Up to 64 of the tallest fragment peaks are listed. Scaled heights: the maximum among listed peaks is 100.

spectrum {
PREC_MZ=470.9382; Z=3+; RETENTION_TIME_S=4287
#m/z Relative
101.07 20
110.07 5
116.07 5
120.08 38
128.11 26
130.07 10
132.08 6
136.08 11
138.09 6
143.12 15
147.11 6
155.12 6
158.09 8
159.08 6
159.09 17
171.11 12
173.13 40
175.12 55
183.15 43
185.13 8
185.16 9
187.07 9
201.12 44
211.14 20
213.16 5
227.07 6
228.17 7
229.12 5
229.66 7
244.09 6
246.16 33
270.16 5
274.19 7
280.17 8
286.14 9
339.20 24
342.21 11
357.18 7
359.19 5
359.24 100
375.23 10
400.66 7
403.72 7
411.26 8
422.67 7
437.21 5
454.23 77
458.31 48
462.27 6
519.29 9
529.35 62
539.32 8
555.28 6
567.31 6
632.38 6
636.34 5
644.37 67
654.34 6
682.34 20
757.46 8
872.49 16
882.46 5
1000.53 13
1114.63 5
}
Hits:
* VTPLQDLDAVLAR 99%
Calculated mass: 1409.7878 Da | Matched intensity: 77% | Cleavages seen: 10 of 12 | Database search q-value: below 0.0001
Ion assignments:
359.24	y3+
454.23	PLQD internal
644.37	y6+
529.35	y5+
175.12	y1+
458.31	y4+
201.12	b2+
183.15	PL-CO internal
173.13	a2+
246.16	y2+
339.20	PLQ internal
682.34	PLQDLD internal
211.14	PL internal
101.07	Q immonium
872.49	y8+
143.12	AV-CO internal
171.11	AV internal
342.21	y3-NH3+
286.14	DAV internal
185.16	VL-CO internal
187.07	DA internal
185.13	LA internal
757.46	y7+
411.26	b4+
158.09	y1-NH3+
539.32	b5+
280.17	b3-H2O+
357.18	LQD internal
229.66	y4++
567.31	PLQDL internal
159.08	DA-CO internal
654.34	b6+
244.09	QD internal
213.16	VL internal
636.34	b6-H2O+
882.46	b8+
229.12	DL internal

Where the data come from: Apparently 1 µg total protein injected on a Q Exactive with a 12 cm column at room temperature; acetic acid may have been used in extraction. Digestion enzyme: trypsin. Precursors were fragmented using HCD.